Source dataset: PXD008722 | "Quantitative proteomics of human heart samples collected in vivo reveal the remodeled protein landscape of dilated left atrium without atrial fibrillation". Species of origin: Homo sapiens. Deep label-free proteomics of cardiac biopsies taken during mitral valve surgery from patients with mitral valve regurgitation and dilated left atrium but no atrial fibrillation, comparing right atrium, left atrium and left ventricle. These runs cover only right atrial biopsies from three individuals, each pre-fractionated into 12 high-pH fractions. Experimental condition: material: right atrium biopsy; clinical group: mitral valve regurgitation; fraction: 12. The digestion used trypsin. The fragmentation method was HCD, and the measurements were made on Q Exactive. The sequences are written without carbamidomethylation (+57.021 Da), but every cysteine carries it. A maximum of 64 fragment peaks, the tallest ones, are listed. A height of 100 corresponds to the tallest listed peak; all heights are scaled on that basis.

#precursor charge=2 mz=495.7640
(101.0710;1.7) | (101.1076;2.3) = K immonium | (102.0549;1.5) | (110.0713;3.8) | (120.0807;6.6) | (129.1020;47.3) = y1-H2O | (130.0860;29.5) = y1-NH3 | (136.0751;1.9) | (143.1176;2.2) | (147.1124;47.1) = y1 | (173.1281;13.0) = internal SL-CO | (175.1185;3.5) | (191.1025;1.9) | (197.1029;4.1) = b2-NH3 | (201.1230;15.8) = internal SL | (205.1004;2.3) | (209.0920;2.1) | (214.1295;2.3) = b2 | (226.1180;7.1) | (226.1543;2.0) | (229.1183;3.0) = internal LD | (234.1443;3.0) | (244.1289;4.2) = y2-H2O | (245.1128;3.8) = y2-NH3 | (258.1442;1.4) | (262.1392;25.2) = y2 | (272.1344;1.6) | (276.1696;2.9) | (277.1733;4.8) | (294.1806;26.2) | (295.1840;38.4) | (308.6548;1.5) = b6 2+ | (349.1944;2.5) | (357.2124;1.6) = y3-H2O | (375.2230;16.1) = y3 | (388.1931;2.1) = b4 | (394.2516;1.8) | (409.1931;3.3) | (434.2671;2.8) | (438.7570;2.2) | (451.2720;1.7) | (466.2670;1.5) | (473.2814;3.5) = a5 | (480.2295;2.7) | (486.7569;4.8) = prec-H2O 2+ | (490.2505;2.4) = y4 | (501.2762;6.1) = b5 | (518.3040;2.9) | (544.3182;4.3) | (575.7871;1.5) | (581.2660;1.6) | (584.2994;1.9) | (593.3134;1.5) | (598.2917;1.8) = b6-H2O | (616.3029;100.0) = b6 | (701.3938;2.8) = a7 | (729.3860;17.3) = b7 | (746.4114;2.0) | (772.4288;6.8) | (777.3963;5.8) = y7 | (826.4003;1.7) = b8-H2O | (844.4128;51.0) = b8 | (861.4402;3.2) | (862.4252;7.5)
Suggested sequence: GRSSLDLDK, probability 99%
Formula: C40H71N13O16 | Precursor mass error: -0.7 ppm | Matched intensity: 71% | Protein's organism: Homo sapiens | Precursor neutral mass: 989.513 Da